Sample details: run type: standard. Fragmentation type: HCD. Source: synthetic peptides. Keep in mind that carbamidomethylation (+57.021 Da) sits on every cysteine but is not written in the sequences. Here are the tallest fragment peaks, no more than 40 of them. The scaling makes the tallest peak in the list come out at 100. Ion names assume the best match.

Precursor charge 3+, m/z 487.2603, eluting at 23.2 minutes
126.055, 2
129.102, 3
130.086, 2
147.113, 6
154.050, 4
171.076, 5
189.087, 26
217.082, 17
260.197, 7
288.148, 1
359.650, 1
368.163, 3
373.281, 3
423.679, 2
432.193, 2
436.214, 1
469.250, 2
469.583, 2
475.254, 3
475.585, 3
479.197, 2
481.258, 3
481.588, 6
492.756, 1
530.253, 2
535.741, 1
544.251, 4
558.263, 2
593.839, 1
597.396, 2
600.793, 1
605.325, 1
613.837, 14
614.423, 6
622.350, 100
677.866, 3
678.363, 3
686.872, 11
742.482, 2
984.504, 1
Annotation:
129.102  y1-H2O
130.086  y1-NH3
147.113  y1
189.087  a2
217.082  b2
260.197  y2
359.650  b6++
373.281  y3
423.679  b7++
479.197  b8-NH3++
481.258  parent-H2O+++
481.588  parent-NH3+++
535.741  b9-NH3++
544.251  b9++
558.263  b5
593.839  y9++
597.396  y5-NH3
600.793  b10++
613.837  y10-NH3++
614.423  y5
622.350  y10++
677.866  y11-H2O++
678.363  y11-NH3++
686.872  y11++
742.482  y6
Sequence: SEGRQCQQLILK (high, 99%)
Modifications: only the fixed ones | Formula: C60H106N20O20S | Calculated mass: 1458.7613 Da | Error: -1.5 ppm | Order not shown by the fragments: R4-Q5, Q8-L9